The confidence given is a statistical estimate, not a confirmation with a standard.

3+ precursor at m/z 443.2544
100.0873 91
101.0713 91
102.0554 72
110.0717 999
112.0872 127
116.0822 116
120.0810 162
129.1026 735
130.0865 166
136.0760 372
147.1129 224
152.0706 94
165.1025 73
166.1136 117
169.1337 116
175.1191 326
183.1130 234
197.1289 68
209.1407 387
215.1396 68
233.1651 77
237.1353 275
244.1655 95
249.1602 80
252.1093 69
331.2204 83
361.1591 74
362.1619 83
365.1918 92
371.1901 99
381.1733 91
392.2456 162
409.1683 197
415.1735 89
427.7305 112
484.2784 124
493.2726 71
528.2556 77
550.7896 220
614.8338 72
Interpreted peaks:
ion	m/z
imm E	102.0554
imm R-NH3	112.0872
y1	175.1191
y6++	392.2456
y8++	493.2726
y9++	550.7896
y10++	614.8338
Candidate peptides:
#1 VKDSDERPLLR, good
Modified residues: none
Monoisotopic mass: 1326.7256 Da
Explained intensity: 15%
Bond coverage: 5 of 10
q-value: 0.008
From protein: Shikimate kinase (aroK, B0MDT6)
Measured neutral mass: 1326.741 Da
Order taken from the database: S4-D5, E6-L10

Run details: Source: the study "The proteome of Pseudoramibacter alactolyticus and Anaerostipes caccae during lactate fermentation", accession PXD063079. The study's record names Anaerostipes caccae and Pseudoramibacter alactolyticus. Experimental condition: material: cells; time: mid-exponential phase. Proteins were digested with trypsin. Note that the data were acquired on Q Exactive with HCD fragmentation.